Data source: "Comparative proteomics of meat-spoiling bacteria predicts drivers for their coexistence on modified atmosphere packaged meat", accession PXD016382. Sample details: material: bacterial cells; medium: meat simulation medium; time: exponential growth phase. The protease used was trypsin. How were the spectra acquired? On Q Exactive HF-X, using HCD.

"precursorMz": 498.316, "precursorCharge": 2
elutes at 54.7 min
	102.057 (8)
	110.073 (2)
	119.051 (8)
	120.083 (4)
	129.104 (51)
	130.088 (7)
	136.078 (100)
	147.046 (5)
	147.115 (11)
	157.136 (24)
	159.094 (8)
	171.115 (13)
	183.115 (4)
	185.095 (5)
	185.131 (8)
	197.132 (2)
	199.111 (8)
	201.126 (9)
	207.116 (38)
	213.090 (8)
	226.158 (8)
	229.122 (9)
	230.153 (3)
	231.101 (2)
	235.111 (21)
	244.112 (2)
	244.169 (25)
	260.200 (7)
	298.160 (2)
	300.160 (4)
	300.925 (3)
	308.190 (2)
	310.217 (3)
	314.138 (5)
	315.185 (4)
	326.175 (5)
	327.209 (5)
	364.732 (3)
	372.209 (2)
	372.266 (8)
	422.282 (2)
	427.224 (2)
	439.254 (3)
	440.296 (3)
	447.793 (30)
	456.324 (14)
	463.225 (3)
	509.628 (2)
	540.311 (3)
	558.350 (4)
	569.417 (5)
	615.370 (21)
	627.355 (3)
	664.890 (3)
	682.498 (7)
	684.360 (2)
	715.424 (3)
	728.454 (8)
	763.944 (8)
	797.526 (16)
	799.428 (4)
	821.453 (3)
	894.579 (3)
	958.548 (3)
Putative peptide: TPDLLPVLK (near certain)
Elemental formula: C47H82N10O13 | Explained intensity: 30% | Bonds covered: 7 of 8 | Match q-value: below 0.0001
Explained peaks: y1 at 147.115 | y2 at 260.200 | y4 at 456.324 | y6 at 682.498 | y7 at 797.526 | y8 at 894.579 | y8++ at 447.793 | b2 at 199.111 | b3 at 314.138 | b4 at 427.224 | b5 at 540.311 | y1-H2O at 129.104 | y1-NH3 at 130.088 | a2 at 171.115 | internal LPV at 310.217 | internal PDL at 326.175